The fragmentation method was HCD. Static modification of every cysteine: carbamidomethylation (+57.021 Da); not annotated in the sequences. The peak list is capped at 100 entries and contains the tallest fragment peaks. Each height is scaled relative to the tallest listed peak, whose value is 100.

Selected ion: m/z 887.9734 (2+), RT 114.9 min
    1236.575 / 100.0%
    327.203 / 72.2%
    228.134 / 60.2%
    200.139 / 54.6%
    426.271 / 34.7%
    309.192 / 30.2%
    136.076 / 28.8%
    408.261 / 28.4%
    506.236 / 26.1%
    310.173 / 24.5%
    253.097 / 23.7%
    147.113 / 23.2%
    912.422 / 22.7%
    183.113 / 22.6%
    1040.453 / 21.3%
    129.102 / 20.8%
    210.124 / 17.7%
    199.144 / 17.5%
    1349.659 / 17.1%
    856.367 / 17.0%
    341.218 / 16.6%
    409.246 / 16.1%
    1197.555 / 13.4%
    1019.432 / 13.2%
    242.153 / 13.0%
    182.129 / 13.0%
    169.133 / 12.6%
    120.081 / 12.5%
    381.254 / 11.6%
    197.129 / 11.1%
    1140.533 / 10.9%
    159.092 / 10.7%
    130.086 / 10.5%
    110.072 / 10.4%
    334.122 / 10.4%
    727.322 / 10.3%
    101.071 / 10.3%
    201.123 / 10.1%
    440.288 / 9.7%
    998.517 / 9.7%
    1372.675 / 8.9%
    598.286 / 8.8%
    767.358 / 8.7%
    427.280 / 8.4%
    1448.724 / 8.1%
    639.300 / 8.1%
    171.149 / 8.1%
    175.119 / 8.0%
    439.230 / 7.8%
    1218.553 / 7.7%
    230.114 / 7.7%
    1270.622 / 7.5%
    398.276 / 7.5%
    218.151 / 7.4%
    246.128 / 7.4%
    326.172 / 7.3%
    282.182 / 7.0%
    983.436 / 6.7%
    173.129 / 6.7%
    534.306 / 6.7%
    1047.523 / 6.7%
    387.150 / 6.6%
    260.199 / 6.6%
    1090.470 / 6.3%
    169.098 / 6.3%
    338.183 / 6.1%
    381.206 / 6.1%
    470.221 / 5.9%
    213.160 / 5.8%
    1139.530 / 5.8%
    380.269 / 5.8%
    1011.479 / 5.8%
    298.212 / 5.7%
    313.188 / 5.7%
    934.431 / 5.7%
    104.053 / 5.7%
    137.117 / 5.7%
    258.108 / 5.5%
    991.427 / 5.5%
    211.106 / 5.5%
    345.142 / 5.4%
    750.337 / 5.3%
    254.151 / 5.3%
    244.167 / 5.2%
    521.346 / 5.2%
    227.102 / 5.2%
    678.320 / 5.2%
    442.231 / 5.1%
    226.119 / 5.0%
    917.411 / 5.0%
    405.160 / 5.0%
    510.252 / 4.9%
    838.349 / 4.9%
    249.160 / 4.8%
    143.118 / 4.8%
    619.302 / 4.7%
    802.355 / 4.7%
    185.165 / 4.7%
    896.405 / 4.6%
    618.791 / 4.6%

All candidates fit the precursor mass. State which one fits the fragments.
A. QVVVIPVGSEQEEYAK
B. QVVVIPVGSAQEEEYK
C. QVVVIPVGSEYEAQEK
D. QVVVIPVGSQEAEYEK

A, i.e. QVVVIPVGSEQEEYAK. The matched b and y ions number 16 for A, 13 for B, 13 for C and 13 for D.

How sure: 90%
Peak labels: 101.071 a1, 129.102 y1-H2O, 130.086 y1-NH3, 136.076 imm(Y), 147.113 y1, 169.133 int PV-CO, 171.149 int VV-CO, 185.165 int VI-CO, 197.129 int PV, 199.144 int VV, 200.139 a2, 201.123 y2-NH3, 210.124 b2-H2O, 211.106 b2-NH3, 213.160 int VI, 218.151 y2, 228.134 b2, 230.114 int EQ-CO, 254.151 int PVG, 258.108 int EQ, 298.212 int VVV, 309.192 b3-H2O, 310.173 b3-NH3, 327.203 b3, 345.142 int SEQ, 387.150 int EQE, 398.276 a4, 408.261 b4-H2O, 409.246 b4-NH3, 426.271 b4, 470.221 int PVGSE, 510.252 y4, 521.346 b5-H2O, 598.286 int PVGSEQ, 618.791 y11++, 639.300 y5, 750.337 y6-NH3, 767.358 y6, 896.405 y7, 983.436 y8, 1040.453 y9, 1139.530 y10, 1218.553 y11-H2O, 1236.575 y11, 1349.659 y12, 1448.724 y13